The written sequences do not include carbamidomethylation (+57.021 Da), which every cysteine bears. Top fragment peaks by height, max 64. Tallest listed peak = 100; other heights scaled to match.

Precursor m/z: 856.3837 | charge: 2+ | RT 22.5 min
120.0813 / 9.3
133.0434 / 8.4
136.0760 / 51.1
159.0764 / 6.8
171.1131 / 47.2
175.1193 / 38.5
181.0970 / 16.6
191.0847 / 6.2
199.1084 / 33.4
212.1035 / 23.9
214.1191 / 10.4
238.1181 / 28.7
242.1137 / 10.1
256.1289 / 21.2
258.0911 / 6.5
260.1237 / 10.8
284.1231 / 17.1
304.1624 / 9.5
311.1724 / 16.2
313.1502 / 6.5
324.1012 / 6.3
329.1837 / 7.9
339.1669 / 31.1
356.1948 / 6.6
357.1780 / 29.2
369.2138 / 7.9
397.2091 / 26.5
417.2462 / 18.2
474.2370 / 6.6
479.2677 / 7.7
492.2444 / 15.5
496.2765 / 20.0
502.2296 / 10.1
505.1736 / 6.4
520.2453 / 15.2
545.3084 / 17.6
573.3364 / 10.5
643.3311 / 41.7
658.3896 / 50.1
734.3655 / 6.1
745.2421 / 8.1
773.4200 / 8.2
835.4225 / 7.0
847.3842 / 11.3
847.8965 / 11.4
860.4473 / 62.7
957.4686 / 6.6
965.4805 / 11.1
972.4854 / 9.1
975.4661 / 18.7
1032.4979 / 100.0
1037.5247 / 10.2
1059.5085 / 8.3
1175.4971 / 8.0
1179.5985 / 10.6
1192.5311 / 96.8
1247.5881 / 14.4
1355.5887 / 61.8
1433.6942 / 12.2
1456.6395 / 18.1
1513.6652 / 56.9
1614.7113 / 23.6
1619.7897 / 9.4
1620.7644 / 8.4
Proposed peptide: PTGTYCGDSDLQLER (0.99)
Molecular formula: C70H110N20O28S | Calculated mass: 1710.7519 Da | Explained intensity: 71% | From protein: Tubulin beta chain (P10878) | Location: 32-46 | Measured neutral mass: 1710.753 Da | Specificity: one end was not made by the enzyme | Stretches of unproven order: G7-D8
Fragment annotation: 175.1193: y1, 304.1624: y2, 417.2462: y3, 545.3084: y4, 658.3896: y5, 773.4200: y6, 860.4473: y7, 1032.4979: y9, 1192.5311: y10, 1355.5887: y11, 1456.6395: y12, 1513.6652: y13, 1614.7113: y14, 199.1084: b2, 256.1289: b3, 357.1780: b4, 520.2453: b5, 957.4686: y8-H2O, 1175.4971: y10-NH3, 181.0970: b2-H2O, 238.1181: b3-H2O, 339.1669: b4-H2O, 502.2296: b5-H2O, 171.1131: a2, 329.1837: a4, 492.2444: a5, 847.3842: precursor-H2O^2, 159.0764: internal-TG, 242.1137: internal-TGT-H2O, 260.1237: internal-TGT, 324.1012: internal-YC, 133.0434: imm C(cam), 136.0760: imm Y

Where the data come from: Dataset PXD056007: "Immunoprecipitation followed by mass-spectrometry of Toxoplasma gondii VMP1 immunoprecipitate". This one is from Toxoplasma gondii RH. Sample details: strain: RH TIR1; material: tachyzoites grown in human foreskin fibroblasts; genotype: parental (RHTIR1); treatment: no auxin (IAA); time: 48 h post-infection; extract: anti-HA immunoprecipitate. Enzyme used for proteolysis: trypsin. Spectra were acquired by HCD fragmentation; the instrument was Q Exactive HF.